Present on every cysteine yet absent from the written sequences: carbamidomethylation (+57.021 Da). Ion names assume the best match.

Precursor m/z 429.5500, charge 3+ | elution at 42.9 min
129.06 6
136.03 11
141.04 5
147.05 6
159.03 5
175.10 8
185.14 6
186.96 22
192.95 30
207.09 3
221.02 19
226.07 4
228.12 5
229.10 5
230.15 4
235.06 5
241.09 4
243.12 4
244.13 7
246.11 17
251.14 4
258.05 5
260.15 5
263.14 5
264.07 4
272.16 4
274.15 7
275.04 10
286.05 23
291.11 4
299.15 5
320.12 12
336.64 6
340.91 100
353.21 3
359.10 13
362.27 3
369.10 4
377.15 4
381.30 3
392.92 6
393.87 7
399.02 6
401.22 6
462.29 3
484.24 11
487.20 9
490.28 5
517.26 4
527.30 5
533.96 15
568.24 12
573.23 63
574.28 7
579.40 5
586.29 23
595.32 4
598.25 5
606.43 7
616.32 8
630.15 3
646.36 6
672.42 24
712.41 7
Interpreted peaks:
175.10,y1
533.96,y10(2+)
221.02,b2
320.12,b3
377.15,b4
490.28,b5
286.05,y2-NH3
359.10,b4-H2O
192.95,a2
136.03,imm. Y
Possible identities:
1. GYVGIGDHANQR 90%
Molecular formula: C54H83N19O18
Theoretical neutral mass: 1285.6163 Da
Precursor error: +9.2 ppm
Intensity explained: 21%
Bond coverage: 5 of 11
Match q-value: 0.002
Precursor neutral mass: 1285.628 Da

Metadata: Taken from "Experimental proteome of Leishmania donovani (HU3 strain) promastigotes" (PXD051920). Taxonomy: Leishmania donovani. Experimental condition: strain: HU3; material: promastigote cells; time: mid-logarithmic growth phase; medium: RPMI with 10% fetal bovine serum and hemin. Proteins were subjected to digestion with trypsin. The peptides were measured on LTQ Orbitrap Velos. Fragment masses are of low resolution, good to about 0.5 m/z.